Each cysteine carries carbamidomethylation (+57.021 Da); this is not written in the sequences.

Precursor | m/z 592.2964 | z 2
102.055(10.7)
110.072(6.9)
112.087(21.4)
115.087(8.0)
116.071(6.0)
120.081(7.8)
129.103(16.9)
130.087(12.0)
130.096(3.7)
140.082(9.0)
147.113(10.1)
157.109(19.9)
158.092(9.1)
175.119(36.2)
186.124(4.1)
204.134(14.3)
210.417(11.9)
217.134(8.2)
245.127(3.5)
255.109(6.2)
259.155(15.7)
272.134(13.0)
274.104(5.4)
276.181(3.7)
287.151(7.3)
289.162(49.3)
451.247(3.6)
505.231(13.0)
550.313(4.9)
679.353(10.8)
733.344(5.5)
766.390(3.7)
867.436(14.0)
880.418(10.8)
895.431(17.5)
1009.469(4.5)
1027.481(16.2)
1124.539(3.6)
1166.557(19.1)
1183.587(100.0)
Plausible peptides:
* RFFVESENR [0.99]
Modifications: none | Precursor error: +0.1 ppm | Backbone bonds with an ion: 8 of 8 | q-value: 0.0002 | Source protein: Large ribosomal subunit protein bL28 (rpmB, Q0K7B2) | Location: 37-45 | Protein's organism: Cupriavidus necator | Observed mass: 1182.578 Da | Order taken from the database: none
Ion assignments:
102.055,immonium E
112.087,immonium R-NH3
120.081,immonium F
157.109,y1-H2O
158.092,y1-NH3
175.119,y1
272.134,y2-NH3
276.181,a2
287.151,b2-NH3
289.162,y2
451.247,b3
505.231,y4
550.313,b4
679.353,b5
733.344,y6
766.390,b6
867.436,a7
880.418,y7
895.431,b7
1009.469,b8
1027.481,y8
1183.587,precursor

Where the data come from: Source organism: Cupriavidus necator H16. Sample conditions: strain: Re2058/pCB113 (derived from H16); material: promoter pull-down eluate from crude protein extract; medium: mineral salts medium with canola oil and urea; treatment: promoter DNA pull-down. The enzyme used for digestion was trypsin. Instrument for these spectra: Q Exactive HF. Charge deconvolution was applied to those fragments whose charge was readable.